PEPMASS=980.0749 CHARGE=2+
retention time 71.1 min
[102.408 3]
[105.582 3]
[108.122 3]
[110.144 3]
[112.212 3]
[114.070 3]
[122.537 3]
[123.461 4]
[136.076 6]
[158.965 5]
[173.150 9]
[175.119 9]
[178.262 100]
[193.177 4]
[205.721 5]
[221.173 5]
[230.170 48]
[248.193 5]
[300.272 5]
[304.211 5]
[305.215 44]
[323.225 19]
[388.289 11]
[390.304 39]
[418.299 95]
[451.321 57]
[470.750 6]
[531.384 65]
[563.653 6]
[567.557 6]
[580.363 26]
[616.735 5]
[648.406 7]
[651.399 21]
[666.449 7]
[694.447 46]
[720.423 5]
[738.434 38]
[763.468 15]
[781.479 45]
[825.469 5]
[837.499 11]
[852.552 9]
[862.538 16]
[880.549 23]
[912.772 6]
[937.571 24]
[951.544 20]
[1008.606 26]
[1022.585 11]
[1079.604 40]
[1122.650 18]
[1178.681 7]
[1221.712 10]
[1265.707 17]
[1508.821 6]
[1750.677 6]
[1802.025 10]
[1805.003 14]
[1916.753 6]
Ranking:
1. (tmtpro)-LLYSVGANVSAEK(tmtpro) - 99%
Modifications: a TMTpro tag on the N-terminus and a TMTpro tag on K13; Chemical formula: C76[13C]14H149N17[15N]4O26; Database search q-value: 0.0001; Protein: von Willebrand factor A domain-containing protein 8 (Vwa8, Q8CC88); Protein's organism: Mus musculus; Neutral mass: 1958.135 Da; Residues the ladder does not order: none
Labelled peaks:
imm(Y) 136.076
intact tag 305.215
a1 390.304
b1 418.299
y1 451.321
b2 531.384
y2 580.363
y3 651.399
a3 666.449
b3 694.447
y4-H2O 720.423
y4 738.434
b4-H2O 763.468
b4 781.479
y5 837.499
a5 852.552
b5-H2O 862.538
b5 880.549
b6 937.571
y6 951.544
b7 1008.606
y7 1022.585
y8 1079.604
b8 1122.650
y9 1178.681
b9 1221.712
y10 1265.707
b12 1508.821

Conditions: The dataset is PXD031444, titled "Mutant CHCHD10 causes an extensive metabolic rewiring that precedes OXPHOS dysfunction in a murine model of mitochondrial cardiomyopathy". The sample under study is from Mus musculus. Recorded for this sample: material: heart. Proteolysis: trypsin. Fragmentation: HCD; instrument: Orbitrap Fusion Lumos.